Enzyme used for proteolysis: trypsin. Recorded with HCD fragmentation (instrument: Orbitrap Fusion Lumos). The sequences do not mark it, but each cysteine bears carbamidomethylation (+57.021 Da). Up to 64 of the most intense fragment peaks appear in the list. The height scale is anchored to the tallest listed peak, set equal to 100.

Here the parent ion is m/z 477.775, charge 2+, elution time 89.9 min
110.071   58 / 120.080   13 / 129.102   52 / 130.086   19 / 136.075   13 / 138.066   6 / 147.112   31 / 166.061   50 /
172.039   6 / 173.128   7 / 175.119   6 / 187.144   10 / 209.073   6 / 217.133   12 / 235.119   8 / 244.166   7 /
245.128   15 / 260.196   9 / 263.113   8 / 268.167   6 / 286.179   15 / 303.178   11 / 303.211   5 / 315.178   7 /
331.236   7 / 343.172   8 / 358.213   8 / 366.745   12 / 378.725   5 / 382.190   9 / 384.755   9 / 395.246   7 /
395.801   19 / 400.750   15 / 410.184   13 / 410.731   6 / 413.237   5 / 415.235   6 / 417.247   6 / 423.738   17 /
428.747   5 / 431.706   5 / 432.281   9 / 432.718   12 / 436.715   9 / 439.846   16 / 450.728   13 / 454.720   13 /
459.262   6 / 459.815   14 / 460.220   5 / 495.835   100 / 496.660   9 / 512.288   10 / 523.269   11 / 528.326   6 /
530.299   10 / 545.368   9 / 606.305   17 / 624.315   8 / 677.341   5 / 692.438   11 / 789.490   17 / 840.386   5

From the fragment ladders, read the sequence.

Taking the precursor at m/z 477.775 with its charge of 2+, we get a neutral mass of 953.535 Da.

y series, C-terminal residue first, counted from water plus a proton (19.018):
y1 147.112: +128.094 = K
y2 260.196: +113.084 = L/I
y3 331.236: +71.040 = A
y4 432.281: +101.045 = T
y5 545.368: +113.087 = L/I
y6 692.438: +147.070 = F
y7 789.490: +97.052 = P
Remaining mass between the last y ion and MH+: 165.05 = H with the terminal +27.99

Stepping through the b ions from the N-terminus, beginning from a proton (1.007):
b1 166.061: +165.054 = H with the terminal +27.99
b2 263.113: +97.052 = P
b3 410.184: +147.071 = F
b4 523.269: +113.085 = L/I
b5 624.315: +101.046 = T
Gap from the last b ion to MH+ - H2O: 312.22 = tentatively R + R

The assignment is (fo)-HPFLTALK, and calculation gives its mass as 953.533 Da. Caveat: nothing in these steps tells L from I.

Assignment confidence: fairly confident
Peak annotations: 110.071 (immonium H), 120.080 (immonium F), 129.102 (y(1)-H2O), 130.086 (y(1)-NH3), 138.066 (a(1)), 147.112 (y(1)), 166.061 (b(1)), 235.119 (a(2)), 260.196 (y(2)), 263.113 (b(2)), 331.236 (y(3)), 358.213 (int. PFL), 382.190 (a(3)), 395.246 (y(7)++), 410.184 (b(3)), 432.281 (y(4)), 459.262 (int. PFLT), 523.269 (b(4)), 530.299 (int. PFLTA), 545.368 (y(5)), 606.305 (b(5)-H2O), 624.315 (b(5)), 677.341 (b(6)-H2O), 692.438 (y(6)), 789.490 (y(7))